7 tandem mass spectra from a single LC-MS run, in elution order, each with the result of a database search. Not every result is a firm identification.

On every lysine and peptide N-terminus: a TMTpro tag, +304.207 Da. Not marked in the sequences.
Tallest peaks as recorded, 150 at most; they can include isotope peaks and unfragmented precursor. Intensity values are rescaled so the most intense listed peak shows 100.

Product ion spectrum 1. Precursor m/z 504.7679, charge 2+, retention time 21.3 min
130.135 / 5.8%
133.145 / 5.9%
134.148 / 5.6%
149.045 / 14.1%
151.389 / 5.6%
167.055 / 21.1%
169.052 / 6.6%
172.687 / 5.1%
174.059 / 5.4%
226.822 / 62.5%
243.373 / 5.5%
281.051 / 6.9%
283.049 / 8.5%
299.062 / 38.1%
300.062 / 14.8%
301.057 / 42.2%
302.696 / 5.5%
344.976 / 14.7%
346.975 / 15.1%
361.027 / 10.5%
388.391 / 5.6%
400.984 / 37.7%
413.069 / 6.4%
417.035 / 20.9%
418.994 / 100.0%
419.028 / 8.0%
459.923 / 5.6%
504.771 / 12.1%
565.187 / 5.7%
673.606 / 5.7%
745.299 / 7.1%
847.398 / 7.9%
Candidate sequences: unassigned

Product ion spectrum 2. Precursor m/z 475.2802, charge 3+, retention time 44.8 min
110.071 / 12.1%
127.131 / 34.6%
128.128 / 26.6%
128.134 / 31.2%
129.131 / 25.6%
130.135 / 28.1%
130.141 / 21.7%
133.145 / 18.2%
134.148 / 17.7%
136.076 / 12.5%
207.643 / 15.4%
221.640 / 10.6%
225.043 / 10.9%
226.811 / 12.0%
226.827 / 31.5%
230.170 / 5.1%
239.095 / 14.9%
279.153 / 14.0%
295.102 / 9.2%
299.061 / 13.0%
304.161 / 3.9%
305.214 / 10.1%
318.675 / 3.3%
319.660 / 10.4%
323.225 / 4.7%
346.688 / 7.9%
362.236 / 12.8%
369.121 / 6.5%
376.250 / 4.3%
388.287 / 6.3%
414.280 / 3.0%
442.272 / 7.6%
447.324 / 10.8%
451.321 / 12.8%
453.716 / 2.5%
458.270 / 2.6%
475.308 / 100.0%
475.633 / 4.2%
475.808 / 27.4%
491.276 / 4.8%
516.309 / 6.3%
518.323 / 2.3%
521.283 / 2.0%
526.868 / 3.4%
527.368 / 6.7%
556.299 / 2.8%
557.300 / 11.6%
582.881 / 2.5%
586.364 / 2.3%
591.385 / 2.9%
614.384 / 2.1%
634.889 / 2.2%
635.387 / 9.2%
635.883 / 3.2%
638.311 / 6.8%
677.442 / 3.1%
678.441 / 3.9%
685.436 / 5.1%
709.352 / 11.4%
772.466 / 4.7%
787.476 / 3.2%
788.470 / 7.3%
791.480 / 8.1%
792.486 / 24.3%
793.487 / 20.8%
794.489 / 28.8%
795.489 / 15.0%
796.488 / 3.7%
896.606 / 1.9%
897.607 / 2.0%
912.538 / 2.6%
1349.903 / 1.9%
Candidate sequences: unidentified

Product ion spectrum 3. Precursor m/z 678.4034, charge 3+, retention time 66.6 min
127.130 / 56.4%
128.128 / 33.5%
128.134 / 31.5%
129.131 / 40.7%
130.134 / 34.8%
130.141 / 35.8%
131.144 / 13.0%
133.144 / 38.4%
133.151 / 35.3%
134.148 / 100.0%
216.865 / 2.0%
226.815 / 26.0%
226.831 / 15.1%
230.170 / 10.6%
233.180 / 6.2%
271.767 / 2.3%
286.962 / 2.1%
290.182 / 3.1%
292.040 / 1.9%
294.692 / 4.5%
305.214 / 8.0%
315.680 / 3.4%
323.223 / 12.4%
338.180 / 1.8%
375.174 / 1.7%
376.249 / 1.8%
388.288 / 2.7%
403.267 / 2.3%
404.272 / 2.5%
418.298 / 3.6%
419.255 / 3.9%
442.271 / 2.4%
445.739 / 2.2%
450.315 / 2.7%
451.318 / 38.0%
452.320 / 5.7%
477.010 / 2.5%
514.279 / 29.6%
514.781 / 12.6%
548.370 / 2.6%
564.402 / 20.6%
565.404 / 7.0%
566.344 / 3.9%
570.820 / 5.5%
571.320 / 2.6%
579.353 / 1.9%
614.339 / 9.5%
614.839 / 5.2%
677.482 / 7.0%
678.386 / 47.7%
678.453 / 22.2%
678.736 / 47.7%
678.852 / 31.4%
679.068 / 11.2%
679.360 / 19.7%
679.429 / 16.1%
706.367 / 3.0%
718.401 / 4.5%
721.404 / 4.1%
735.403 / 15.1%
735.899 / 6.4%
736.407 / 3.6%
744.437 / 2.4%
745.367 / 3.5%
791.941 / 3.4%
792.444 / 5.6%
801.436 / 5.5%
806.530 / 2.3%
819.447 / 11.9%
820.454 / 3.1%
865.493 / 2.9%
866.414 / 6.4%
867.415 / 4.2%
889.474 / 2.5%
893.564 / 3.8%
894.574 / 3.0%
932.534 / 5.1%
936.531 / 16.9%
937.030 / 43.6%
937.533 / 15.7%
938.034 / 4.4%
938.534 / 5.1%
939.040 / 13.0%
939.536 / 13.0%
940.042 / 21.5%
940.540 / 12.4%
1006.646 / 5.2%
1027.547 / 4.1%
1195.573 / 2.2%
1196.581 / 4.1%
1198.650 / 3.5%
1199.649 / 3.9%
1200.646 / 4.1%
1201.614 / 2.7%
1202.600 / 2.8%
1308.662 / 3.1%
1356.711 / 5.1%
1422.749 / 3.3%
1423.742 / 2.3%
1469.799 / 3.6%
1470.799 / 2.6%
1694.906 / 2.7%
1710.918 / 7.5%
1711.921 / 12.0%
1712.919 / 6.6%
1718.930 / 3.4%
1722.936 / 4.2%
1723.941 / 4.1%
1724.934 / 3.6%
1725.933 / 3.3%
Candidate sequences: unidentified

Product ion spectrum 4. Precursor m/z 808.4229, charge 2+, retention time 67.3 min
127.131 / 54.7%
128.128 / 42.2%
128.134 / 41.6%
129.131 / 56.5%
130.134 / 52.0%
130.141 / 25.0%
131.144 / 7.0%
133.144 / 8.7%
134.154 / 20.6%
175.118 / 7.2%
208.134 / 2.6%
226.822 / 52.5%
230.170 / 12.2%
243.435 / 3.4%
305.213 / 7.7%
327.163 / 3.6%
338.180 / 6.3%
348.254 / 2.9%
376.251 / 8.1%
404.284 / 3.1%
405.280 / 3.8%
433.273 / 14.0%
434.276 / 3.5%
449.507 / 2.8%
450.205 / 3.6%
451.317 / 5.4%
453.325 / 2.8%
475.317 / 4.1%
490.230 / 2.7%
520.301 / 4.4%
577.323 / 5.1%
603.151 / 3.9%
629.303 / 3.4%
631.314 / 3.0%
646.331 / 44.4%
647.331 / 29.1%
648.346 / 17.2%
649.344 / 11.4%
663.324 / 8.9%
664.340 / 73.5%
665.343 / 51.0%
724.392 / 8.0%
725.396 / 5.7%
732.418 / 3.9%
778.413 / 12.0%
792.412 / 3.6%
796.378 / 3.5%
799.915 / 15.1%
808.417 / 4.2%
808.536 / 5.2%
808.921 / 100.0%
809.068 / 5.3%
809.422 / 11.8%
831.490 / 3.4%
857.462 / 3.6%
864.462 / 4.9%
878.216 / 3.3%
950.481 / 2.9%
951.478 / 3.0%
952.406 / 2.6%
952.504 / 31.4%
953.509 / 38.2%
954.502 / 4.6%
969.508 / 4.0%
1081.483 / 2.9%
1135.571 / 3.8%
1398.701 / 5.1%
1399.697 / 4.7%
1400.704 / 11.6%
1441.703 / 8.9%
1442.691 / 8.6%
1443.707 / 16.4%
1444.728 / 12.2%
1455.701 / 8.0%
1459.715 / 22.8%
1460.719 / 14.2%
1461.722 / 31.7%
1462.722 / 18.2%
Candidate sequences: unidentified

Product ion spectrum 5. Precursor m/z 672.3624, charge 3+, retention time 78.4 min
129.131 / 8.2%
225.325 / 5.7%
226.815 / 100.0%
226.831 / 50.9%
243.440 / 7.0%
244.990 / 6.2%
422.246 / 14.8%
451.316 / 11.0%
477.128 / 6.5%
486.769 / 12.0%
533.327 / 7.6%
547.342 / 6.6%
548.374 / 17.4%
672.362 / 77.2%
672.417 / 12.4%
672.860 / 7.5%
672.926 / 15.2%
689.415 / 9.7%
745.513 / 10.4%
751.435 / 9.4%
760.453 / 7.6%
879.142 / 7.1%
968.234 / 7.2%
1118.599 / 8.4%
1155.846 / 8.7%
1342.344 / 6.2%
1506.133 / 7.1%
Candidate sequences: no peptide assigned

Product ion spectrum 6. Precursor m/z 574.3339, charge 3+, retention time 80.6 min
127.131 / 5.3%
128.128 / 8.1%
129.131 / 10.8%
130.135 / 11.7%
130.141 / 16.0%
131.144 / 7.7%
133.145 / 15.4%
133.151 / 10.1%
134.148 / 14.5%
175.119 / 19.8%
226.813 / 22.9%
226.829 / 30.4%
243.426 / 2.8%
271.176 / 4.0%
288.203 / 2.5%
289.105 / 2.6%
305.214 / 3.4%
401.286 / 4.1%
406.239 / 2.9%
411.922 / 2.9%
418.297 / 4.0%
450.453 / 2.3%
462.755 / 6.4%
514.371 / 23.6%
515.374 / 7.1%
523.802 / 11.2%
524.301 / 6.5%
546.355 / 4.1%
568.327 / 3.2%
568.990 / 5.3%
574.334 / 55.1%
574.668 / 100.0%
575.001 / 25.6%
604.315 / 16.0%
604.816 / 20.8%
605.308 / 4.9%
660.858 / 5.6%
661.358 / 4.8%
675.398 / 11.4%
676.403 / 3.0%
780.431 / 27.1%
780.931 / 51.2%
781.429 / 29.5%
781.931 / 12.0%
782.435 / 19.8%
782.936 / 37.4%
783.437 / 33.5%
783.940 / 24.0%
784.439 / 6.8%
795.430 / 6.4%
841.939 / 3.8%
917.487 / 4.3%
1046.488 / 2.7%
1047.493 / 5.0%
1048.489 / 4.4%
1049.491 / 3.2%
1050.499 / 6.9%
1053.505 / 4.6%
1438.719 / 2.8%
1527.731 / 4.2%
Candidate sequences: no confident match

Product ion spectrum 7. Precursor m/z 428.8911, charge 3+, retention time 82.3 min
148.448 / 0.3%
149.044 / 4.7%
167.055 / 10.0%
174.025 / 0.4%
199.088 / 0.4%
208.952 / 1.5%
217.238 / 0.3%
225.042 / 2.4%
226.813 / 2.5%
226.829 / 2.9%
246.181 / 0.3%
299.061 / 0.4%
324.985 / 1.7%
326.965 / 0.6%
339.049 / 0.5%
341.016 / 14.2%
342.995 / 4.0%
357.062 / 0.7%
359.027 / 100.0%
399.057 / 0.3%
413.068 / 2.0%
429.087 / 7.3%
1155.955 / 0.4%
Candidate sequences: unidentified

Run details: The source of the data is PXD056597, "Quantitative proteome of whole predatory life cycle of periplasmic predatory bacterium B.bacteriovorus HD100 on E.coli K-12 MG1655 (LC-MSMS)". Species of origin: Bdellovibrio bacteriovorus HD100. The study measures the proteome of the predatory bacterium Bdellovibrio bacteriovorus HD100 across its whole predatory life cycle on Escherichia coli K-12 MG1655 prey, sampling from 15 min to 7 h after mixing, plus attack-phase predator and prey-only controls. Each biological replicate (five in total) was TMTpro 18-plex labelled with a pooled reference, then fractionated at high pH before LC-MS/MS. For digestion, trypsin was used. Instrument used: Orbitrap Fusion Lumos.